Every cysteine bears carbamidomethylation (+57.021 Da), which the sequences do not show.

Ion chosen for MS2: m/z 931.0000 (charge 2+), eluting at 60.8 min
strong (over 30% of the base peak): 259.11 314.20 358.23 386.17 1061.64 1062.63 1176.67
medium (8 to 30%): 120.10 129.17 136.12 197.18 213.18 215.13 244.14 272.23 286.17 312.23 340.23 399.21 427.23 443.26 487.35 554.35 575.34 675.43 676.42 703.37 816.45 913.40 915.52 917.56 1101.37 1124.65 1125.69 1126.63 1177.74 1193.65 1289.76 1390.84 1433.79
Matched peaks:
1061.64: y(9)+
259.11: b(2)+
358.23: b(3)+
1176.67: y(10)+
1062.63: y(9)+ isotope
554.35: b(5)-H2O+
1390.84: y(12)+
129.17: y(1)-H2O+
120.10: Imm-F
1177.74: y(10)+ isotope
1289.76: y(11)+
340.23: b(3)-H2O+
487.35: y(4)+
443.26: a(4)+
Matches:
* EEVLTLDPTNFDKIVK 0.90
PTMs: none
Formula: C84H137N19O28
Calculated mass: 1859.9880 Da
Precursor error: -1.4 ppm
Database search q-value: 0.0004
Source protein: protein disulfide-isomerase (A0A913Y074)
Residues: 144-159
Taxon: Exaiptasia diaphana

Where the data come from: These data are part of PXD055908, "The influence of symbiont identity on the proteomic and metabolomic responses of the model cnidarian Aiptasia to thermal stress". Taxon: Exaiptasia diaphana. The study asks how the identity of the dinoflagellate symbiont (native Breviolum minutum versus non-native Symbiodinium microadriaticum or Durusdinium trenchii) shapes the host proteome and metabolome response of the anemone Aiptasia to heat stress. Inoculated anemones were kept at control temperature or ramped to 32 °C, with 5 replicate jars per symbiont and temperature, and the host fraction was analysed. Conditions of this sample: material: host tissue fraction (symbionts removed). Digestion protease: trypsin. The measurements used Orbitrap Fusion Lumos as the mass spectrometer and HCD for fragmentation. The fragment scans are low resolution (about ±0.5 m/z).